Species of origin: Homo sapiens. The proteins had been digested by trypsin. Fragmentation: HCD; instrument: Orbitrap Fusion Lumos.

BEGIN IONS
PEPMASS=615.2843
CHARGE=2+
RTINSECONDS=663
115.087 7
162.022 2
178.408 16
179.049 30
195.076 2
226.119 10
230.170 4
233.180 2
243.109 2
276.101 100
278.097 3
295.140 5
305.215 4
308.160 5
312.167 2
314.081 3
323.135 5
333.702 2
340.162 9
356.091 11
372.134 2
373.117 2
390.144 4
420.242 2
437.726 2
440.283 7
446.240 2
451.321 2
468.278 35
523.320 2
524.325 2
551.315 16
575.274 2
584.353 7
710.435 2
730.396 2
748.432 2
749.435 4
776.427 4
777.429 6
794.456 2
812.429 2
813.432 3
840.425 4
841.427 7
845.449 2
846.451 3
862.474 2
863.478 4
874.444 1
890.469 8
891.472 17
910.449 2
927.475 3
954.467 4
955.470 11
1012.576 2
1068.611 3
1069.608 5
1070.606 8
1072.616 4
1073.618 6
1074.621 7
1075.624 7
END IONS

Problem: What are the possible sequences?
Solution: (tmtpro)-YM(ox)PQNPC(cam)
Probability: 0.95

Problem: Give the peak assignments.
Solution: y1 179.05 | internal-PQ 226.12 | internal-QN 243.11 | y2 276.10 | intact tag 305.22 | internal-PQN 340.16 | y3-18 372.13 | y3-17 373.12 | y3 390.14 | a1 440.28 | b1 468.28 | b2-64 551.32 | b4-64 776.43 | a4 812.43 | b4 840.43 | b5-64 890.47 | b5 954.47

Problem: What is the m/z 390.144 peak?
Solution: The peak at m/z 390.144 is assigned to y3, which represents the last 3 residues (NPC), charge 1+.